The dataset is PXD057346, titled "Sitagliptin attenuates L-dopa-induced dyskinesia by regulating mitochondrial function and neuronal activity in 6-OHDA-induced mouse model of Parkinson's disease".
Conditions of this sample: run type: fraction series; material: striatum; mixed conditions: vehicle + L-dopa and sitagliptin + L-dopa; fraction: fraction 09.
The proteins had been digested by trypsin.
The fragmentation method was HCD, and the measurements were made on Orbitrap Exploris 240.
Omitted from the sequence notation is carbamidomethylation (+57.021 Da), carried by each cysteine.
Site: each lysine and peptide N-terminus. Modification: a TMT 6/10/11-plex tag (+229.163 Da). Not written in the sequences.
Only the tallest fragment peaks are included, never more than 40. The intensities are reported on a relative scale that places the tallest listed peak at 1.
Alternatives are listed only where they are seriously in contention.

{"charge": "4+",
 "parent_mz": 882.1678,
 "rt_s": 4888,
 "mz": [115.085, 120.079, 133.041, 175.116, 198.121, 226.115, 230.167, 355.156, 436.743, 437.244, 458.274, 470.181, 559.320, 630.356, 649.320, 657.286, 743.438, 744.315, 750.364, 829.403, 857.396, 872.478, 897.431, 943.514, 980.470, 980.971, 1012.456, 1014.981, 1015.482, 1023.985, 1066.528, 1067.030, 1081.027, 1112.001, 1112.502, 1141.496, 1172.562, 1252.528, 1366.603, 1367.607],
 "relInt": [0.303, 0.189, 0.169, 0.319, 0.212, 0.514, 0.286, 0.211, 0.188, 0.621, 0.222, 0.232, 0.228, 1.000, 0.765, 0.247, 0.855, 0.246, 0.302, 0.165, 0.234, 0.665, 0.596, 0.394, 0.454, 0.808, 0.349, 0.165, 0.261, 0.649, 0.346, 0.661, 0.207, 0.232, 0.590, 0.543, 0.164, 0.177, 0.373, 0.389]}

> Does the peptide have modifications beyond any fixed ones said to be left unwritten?
The answer is no.

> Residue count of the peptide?
It has 29 residues.

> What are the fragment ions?
b4 (630.356), b5 (743.438), b16²⁺ 13C (980.971), y5 (649.320), b6 (872.478), b17²⁺ (1023.985), y3 (437.244), y7 (897.431), y19²⁺ 13C (1112.502), y9 (1141.496), internal PQ (226.115), b16²⁺ (980.470), b7 (943.514), y11 13C (1367.607), y11 (1366.603), y8 (1012.456), y1 (175.116), y6 (750.364), whole tag (230.167), b17-H2O²⁺ 13C (1015.482), internal PSSRND (657.286), y19²⁺ (1112.001), internal PQED (470.181), b3 (559.320), b2 (458.274), internal PQ-CO (198.121), internal PQE (355.156), Imm-F (120.079), y10-NH3 (1252.528), Imm-C(cam) (133.041), b17-H2O²⁺ (1014.981), b9-H2O (1172.562)

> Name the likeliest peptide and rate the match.
VETALEACSLPSSRNDSIPQEDFTPDVYR, probability 0.99

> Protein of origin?
1-phosphatidylinositol 4,5-bisphosphate phosphodiesterase beta-1 (Plcb1, Q9Z1B3), residues 185 to 213.

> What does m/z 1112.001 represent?
m/z 1112.001 = y19²⁺; the last 19 residues (PSSRNDSIPQEDFTPDVYR), charge 2+.

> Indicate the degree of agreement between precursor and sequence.
Calculated m/z: 882.1806; error: -14.5 ppm.